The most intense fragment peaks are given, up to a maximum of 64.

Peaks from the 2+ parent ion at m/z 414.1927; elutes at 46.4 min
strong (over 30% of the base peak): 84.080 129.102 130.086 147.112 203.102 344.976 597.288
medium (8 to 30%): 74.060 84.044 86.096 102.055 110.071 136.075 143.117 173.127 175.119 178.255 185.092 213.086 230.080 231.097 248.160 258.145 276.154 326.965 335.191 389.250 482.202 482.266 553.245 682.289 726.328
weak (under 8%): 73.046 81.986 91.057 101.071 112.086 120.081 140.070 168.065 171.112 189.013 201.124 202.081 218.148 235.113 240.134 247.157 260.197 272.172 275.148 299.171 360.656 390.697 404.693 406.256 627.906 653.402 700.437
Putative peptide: TEDFSTK, 0.99
Chemical formula: C35H54N8O15
Theoretical neutral mass: 826.3709 Da
Precursor error: -0.0 ppm
Explained intensity: 42%
Residues the ladder does not order: D3-F4
Peaks accounted for:
74.060  a1+
84.044  E-H2O immonium
84.080  K-NH3 immonium
102.055  E immonium
120.081  F immonium
129.102  y1-H2O+
130.086  y1-NH3+
147.112  y1+
203.102  a2+
213.086  b2-H2O+
231.097  b2+
248.160  y2+
335.191  y3+
597.288  y5+
726.328  y6+

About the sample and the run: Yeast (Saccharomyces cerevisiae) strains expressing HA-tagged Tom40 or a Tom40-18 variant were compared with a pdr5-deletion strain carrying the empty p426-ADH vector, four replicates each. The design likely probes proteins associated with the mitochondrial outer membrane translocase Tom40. Peptides were produced with trypsin as the protease. These are HCD spectra.